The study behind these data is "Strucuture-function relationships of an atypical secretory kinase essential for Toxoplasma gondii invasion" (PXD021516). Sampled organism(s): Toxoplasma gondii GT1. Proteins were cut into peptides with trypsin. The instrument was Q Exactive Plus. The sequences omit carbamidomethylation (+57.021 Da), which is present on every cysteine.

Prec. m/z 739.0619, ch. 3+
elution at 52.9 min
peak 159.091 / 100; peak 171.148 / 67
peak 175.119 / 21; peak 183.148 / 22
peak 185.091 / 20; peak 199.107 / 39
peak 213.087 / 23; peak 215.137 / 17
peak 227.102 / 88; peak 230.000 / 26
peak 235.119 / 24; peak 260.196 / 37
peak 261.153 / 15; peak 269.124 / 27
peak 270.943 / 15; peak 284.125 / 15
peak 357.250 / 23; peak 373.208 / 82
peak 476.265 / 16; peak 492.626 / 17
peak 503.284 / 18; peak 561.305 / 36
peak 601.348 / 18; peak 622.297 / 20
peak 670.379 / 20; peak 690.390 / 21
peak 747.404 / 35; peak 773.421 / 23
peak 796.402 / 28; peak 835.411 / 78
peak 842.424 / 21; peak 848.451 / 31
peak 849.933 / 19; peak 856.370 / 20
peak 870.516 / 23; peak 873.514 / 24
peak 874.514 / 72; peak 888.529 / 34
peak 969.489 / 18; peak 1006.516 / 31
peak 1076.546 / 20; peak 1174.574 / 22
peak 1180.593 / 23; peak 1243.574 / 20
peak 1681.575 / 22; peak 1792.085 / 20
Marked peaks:
ion	m/z
y2	260.196
y4	561.305
y6	747.404
y7	848.451
y9	1006.516
y11	1180.593
y16^2	842.424
b9	888.529
b9-18	870.516
b19-18^2	969.489
a2	171.148
immonium W	159.091
First choice: VVPHVLATAFSSGTTSVWDLK
Assignment confidence: fairly confident
PTMs: none; Molecular formula: C102H159N25O30; Monoisotopic mass: 2214.1685 Da; Explained intensity: 32%; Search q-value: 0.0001; Protein: WD domain, G-beta repeat-containing protein (TGGT1_311400, S7UT11); Protein positions: 240-260; Precursor neutral mass: 2214.164 Da; Residues whose order the peaks leave open: V1-V5, L6-A9, G13-T14, S16-V17, W18-D19, L20-K21